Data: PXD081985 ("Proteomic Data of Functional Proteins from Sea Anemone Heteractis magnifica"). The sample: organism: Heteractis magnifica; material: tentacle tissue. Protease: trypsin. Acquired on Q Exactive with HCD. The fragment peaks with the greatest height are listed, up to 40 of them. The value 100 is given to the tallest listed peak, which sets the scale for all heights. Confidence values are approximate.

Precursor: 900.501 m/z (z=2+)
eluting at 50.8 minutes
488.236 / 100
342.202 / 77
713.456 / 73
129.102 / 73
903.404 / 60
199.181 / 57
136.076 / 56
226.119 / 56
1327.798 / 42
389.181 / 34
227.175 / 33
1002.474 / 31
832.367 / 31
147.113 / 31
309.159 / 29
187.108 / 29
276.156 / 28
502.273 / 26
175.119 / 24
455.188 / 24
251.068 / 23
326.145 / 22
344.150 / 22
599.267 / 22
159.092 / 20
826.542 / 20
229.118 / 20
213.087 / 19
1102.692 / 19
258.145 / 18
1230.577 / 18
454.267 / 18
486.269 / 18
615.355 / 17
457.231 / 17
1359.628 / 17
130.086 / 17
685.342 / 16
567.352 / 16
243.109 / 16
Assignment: AGNTEPQYIIPTAIAIK - 0.90
Mods: none
Formula: C82H134N20O25
Calculated mass: 1798.9829 Da
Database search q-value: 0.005
Measured neutral mass: 1798.987 Da
Residues the ladder does not order: A1-N3, T4-E5, P6-Q7, Y8-I9, P11-I16
Fragment assignments: 713.456 is y7 | 129.102 is y1-18 | 136.076 is Imm-Y | 1327.798 is y12 | 389.181 is int PQY | 147.113 is y1 | 455.188 is b5-18 | 326.145 is b4-18 | 826.542 is y8 | 1102.692 is y10 | 454.267 is int PTAIA | 615.355 is int PQYII | 130.086 is y1-17 | 567.352 is int PTAIAI | 243.109 is b3